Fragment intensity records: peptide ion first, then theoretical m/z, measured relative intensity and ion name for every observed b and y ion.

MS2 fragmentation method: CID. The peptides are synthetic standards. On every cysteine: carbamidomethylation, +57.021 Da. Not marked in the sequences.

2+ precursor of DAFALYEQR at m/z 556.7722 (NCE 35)
175.119 4 y1
187.071 3 b2
303.178 12 y2
334.140 26 b3
405.177 38 b4
432.220 29 y3
463.740 46 y7²⁺
499.259 1 y8²⁺
518.261 70 b5
595.283 100 y4
681.324 22 b6
708.367 53 y5
779.405 48 y6
810.367 11 b7
926.473 10 y7
938.425 8 b8

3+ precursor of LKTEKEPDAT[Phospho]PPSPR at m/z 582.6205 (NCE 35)
242.186 14 b2
272.172 4 y2
277.158 12 y5²⁺
343.234 3 b3
359.204 4 y3
365.211 1 b6²⁺
367.665 5 y6²⁺
403.184 2 y7²⁺
413.737 4 b7²⁺
456.257 8 y4
460.697 10 y8²⁺
471.251 6 b8²⁺
472.277 4 b4
506.769 6 b9²⁺
509.224 11 y9²⁺
553.309 70 y5
573.745 62 y10²⁺
597.276 6 b10²⁺
600.372 3 b5
637.792 7 y11²⁺
645.802 1 b11²⁺
702.314 8 y12²⁺
729.414 7 b6
734.323 4 y6
737.845 1 b13²⁺
752.838 100 y13²⁺
805.360 5 y7
816.885 2 y14²⁺
920.387 2 y8
941.494 1 b8
1012.531 1 b9
1017.440 8 y9
1146.483 1 y10
1193.545 2 b10

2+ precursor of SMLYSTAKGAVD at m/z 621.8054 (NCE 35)
219.080 11 b2
233.113 15 y2
304.150 1 y3
332.164 24 b3
361.172 4 y4
456.227 84 y9²⁺
470.234 1 b9²⁺
489.267 37 y5
495.227 22 b4
505.752 19 b10²⁺
512.769 14 y10²⁺
555.287 100 b11²⁺
560.304 18 y6
578.289 11 y11²⁺
582.259 10 b5
661.352 19 y7
683.307 8 b6
748.384 61 y8
754.344 12 b7
882.439 9 b8
911.447 46 y9
939.460 4 b9
1010.498 75 b10
1024.531 22 y10
1109.566 11 b11

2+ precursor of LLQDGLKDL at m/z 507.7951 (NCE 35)
227.175 40 b2
247.129 27 y2
355.234 15 b3
375.224 31 y3
394.711 44 y7²⁺
442.248 77 b8²⁺
451.253 15 y8²⁺
470.261 19 b4
488.308 6 y4
527.282 4 b5
545.329 26 y5
640.366 32 b6
660.356 58 y6
768.461 28 b7
788.415 90 y7
883.488 100 b8
901.499 12 y8

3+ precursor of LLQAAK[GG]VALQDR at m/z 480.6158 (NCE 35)
175.119 3 y1
227.175 21 b2
266.148 5 y4²⁺
290.146 5 y2
301.666 3 y5²⁺
351.201 5 y6²⁺
355.234 12 b3
370.227 5 b6²⁺
418.204 22 y3
419.761 9 b7²⁺
426.271 6 b4
455.279 21 b8²⁺
472.270 12 y7²⁺
497.308 17 b5
507.788 17 y8²⁺
511.821 8 b9²⁺
531.289 32 y4
543.307 52 y9²⁺
575.851 3 b10²⁺
602.326 25 y5
607.336 100 y10²⁺
633.364 4 b11²⁺
663.878 15 y11²⁺
701.394 8 y6
739.446 3 b6
838.515 3 b7
909.552 2 b8